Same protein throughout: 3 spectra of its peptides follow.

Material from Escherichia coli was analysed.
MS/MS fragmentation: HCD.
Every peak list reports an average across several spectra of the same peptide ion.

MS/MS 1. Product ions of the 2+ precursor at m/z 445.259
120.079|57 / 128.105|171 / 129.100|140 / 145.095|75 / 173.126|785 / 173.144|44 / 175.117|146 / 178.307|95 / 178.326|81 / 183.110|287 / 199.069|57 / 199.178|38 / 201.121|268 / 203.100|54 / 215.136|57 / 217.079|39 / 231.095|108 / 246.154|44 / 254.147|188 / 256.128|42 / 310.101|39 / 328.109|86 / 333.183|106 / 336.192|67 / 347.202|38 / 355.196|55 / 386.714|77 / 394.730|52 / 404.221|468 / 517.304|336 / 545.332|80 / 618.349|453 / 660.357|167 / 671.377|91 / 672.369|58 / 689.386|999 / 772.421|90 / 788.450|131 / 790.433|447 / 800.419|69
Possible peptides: {"VTATLGTAR": "99%"}
Interpreted peaks: a2 173.126, y1 175.117, b2-H2O 183.110, b2 201.121, internal-TL 215.136, y2 246.154, b3-H2O 254.147, y7-H2O++ 336.192, y3 347.202, b4-H2O 355.196, y8-H2O++ 386.714, y4 404.221, y5 517.304, y6 618.349, y7-H2O 671.377, y7-H2O isotope 672.369, y7 689.386, y8-H2O 772.421, y8 790.433

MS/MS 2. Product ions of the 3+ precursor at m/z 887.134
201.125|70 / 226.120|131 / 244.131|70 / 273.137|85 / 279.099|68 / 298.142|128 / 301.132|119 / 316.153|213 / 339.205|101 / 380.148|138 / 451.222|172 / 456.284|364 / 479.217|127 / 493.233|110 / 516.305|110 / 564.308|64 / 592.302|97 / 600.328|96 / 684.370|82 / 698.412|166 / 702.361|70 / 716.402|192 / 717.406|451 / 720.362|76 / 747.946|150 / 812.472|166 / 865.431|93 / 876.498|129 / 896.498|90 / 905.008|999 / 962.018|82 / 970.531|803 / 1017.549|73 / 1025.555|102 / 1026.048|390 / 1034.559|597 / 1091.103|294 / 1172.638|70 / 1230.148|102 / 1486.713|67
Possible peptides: {"VTDYLQMGQEVPVKVLEVDRQGR": "99%"}
Interpreted peaks: b2 201.125, internal-DY 279.099, b3-H2O 298.142, b3 316.153, internal-TDY 380.148, a4 451.222, b4 479.217, internal-TDYL 493.233, y4 516.305, a5 564.308, b5 592.302, y12++ 698.412, b6 720.362, y13++ 747.946, y14++ 812.472, y15++ 876.498, y16-NH3++ 896.498, y16++ 905.008, y17-NH3++ 962.018, y17++ 970.531, y18-H2O++ 1025.555, y18-NH3++ 1026.048, y18++ 1034.559, y19++ 1091.103, y20++ 1172.638, y21++ 1230.148

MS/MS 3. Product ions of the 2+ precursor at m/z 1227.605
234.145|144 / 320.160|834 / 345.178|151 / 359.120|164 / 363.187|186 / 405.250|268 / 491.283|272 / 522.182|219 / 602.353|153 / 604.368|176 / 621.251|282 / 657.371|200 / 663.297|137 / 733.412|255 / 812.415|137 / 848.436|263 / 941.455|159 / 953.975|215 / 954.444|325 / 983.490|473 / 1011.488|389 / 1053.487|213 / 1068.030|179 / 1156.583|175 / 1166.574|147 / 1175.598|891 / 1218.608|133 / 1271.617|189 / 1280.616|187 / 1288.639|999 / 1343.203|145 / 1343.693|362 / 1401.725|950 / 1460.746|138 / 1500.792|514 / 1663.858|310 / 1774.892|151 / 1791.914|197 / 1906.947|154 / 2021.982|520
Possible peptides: {"VGYIN(deam)DQYVLNPTQDELKESK": "99%"}
Interpreted peaks: y2 234.145, b3 320.160, y3-H2O 345.178, internal-N(deam)DQ 359.120, y3 363.187, y4 491.283, internal-N(deam)DQY 522.182, y5 604.368, b6 663.297, y6 733.412, y7 848.436, y16++ 953.975, y17++ 1011.488, b9 1053.487, y18++ 1068.030, y10-H2O 1156.583, b10 1166.574, precursor-H2O++ 1218.608, y11-NH3 1271.617, b11 1280.616, y11 1288.639, y12 1401.725, y13 1500.792, y14 1663.858, y15-NH3 1774.892, y15 1791.914, y16 1906.947, y17 2021.982

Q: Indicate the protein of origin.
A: Polyribonucleotide nucleotidyltransferase (pnp, P05055).

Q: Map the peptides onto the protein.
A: VGYINDQYVLNPTQDELKESK (154-174), VTATLGTAR (352-360), VTDYLQMGQEVPVKVLEVDRQGR (662-684).

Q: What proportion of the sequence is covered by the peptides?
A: covered=53; length=711 residues; coverage=7%